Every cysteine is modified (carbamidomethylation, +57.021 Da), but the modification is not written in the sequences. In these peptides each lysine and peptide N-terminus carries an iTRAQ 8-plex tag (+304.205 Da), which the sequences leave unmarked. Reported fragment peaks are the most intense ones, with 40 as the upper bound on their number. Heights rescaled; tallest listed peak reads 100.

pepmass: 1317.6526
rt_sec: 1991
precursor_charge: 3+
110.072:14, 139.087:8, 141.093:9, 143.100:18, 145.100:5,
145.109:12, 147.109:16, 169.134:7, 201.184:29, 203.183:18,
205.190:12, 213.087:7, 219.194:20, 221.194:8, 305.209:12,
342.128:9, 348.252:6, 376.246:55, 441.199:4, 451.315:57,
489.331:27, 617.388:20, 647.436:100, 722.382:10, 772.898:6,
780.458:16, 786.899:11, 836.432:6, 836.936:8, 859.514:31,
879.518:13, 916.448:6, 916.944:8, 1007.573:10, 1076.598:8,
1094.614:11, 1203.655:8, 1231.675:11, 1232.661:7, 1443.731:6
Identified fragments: 451.32 (y1), 647.44 (y3), 859.51 (y5), 376.25 (b1), 489.33 (b2), 617.39 (b3), 780.46 (b4), 879.52 (b5), 1007.57 (b6), 1094.61 (b7), 1231.68 (b8), 1443.73 (b10), 722.38 (b10²⁺), 786.90 (b11²⁺), 836.43 (b12²⁺), 916.45 (b13²⁺), 1076.60 (b7-H2O), 348.25 (a1), 213.09 (internal PD), 342.13 (internal PDE), 441.20 (internal PDEV), 110.07 (imm. H), 305.21 (intact tag), 836.94 (b12²⁺ M+1), 916.94 (b13²⁺ M+1)
Peptide matches: {"AIQYVQSHPDEVCPAGWQEGDATM[+15.9949]VPDPVK as its M+2 isotope": "95%"}
Chemical formula: C159[13C]14H266N44[15N]2O55S2
Calculated mass: 3947.9283 Da
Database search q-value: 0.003
Species: Microcystis aeruginosa

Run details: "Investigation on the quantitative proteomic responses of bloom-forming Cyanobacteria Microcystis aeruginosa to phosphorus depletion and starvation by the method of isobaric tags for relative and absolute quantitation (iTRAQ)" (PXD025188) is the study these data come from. Origin (species): Microcystis aeruginosa. Sample details: strain: FACHB-905; material: cells; medium: BG-11 with varied phosphorus; time: 7 days; mixed conditions: phosphorus 5.4 mg/L (2 replicates), 0.054 mg/L (3 replicates), 0 mg/L (3 replicates); fraction: SCX fraction 8. Cleavage enzyme: trypsin. Acquired on Q Exactive HF with HCD.